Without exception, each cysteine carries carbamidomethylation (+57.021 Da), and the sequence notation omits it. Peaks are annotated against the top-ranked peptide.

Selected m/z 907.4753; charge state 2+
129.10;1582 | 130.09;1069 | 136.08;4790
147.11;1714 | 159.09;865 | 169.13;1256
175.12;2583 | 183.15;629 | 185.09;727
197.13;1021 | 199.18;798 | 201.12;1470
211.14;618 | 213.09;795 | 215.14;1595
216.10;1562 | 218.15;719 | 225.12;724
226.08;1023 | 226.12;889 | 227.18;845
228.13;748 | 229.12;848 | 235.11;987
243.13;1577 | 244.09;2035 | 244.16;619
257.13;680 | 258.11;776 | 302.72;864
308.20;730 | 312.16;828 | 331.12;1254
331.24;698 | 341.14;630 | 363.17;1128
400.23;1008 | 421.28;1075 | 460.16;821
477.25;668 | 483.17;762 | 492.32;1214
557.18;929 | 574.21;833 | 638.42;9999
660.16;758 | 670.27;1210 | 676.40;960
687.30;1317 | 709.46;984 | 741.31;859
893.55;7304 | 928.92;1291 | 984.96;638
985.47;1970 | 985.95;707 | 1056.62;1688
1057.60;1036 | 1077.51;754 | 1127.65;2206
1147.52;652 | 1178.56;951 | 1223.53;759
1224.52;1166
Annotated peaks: 147.11: y1 +K, 218.15: y2 +A, 331.24: y3 +L, 638.42: y6 +PPL, 709.46: y7 +A, 893.55: y9 +PS, 1056.62: y10 +Y, 1127.65: y11 +A, 244.09: b2 +NE, 460.16: b4 +TD, 574.21: b5 +N, 687.30: b6 +I, 129.10: y1-H2O, 130.09: y1-NH3, 201.12: y2-NH3, 226.08: b2-H2O, 557.18: b5-NH3, 670.27: b6-NH3, 741.31: b7-NH3, 216.10: a2, 183.15: internal PL-CO, 185.09: internal PS, 199.18: internal LL-CO, 211.14: internal PL, 227.18: internal LL, 228.13: internal NI, 235.11: internal AY, 308.20: internal PPL, 331.12: internal TDN, 421.28: internal PPLL, 492.32: internal PPLLA, 136.08: Imm-Y
ID: NETDNIAYPSAPPLLAK
Confidence: 0.99
Modified residues: none
Formula: C81H128N20O27
Theoretical neutral mass: 1812.9258 Da
Explained intensity: 63%
Bonds covered: 11 of 16
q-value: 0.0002
Source protein: Transmembrane protein 210 (CELE_ZK154.6, Q94315)
Organism: Caenorhabditis elegans

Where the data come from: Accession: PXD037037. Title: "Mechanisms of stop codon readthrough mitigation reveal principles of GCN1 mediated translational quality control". Species listed for the study: Caenorhabditis elegans and Homo sapiens. enzyme=trypsin. Instrument and fragmentation method: Q Exactive HF, HCD.